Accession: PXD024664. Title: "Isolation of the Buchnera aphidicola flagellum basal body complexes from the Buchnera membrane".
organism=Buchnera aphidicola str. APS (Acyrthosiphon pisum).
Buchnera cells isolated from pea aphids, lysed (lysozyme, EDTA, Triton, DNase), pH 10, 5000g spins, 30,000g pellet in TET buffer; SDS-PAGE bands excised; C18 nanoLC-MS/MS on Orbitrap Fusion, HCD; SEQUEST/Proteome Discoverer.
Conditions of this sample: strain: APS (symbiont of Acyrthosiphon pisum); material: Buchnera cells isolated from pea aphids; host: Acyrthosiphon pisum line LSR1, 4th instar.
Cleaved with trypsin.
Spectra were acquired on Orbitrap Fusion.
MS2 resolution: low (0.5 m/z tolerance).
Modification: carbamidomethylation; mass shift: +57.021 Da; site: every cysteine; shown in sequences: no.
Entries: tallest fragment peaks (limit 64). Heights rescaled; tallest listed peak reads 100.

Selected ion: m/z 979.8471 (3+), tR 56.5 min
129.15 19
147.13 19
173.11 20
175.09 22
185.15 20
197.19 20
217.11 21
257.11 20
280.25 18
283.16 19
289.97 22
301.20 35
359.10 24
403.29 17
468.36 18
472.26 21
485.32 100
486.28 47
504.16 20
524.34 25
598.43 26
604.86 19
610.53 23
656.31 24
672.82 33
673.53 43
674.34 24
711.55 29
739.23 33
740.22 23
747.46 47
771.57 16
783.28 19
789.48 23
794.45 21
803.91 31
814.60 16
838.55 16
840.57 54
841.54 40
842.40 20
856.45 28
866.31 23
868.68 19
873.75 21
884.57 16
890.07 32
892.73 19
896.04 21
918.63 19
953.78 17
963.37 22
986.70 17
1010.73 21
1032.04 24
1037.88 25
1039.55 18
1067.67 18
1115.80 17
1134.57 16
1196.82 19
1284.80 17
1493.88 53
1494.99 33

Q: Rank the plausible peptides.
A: NSVIDEVVVCDTIPLSENIELLPNVR (99%)

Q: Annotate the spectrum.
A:
y1	175.09
y4	485.32
y5	598.43
y6	711.55
y7	840.57
y9	1067.67
y13	1493.88
y13^2+	747.46
y14^2+	803.91
b3	301.20
b8	856.45
b14^2+	771.57
b2-NH3	185.15
b3-H2O	283.16
b8-H2O	838.55
y10 or y21-NH3^2+	1196.82
y13 isotope	1494.99

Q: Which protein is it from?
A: Ribose-phosphate pyrophosphokinase (prs, P57266), residues 263 to 288.